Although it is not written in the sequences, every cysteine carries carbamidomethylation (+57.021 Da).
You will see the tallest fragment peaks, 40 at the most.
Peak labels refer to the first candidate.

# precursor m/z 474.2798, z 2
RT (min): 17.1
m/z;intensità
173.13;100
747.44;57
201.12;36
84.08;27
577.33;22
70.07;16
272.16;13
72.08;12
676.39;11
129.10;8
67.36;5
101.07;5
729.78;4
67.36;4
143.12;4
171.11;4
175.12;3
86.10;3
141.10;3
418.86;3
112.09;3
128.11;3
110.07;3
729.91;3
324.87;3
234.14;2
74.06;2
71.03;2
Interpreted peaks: 234.14 y2 +SK | 577.33 y4 +TK[+114.0429] | 676.39 y5 +V | 747.44 y6 +A | 201.12 b2 +TV | 272.16 b3 +A | 129.10 y1-H2O | 74.06 a1 | 173.13 a2 | 143.12 VA-CO internal | 171.11 VA internal | 72.08 V immonium | 84.08 K-NH3 immonium
Possible peptides:
1. TVAVTK[+114.0429]SK: good, 95%
PTMs: a diglycine remnant of ubiquitin on K6
Chemical formula: C40H74N12O14
Precursor error: +0.3 ppm
Backbone bonds with an ion: 4 of 7
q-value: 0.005
Species: Mus musculus
Precursor neutral mass: 946.545 Da
Order taken from the database: T1-V2, T5-K6, S7-K8

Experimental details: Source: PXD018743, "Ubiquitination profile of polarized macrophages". The sample was obtained from Mus musculus. Proteolysis: trypsin. Acquired on Q Exactive with HCD.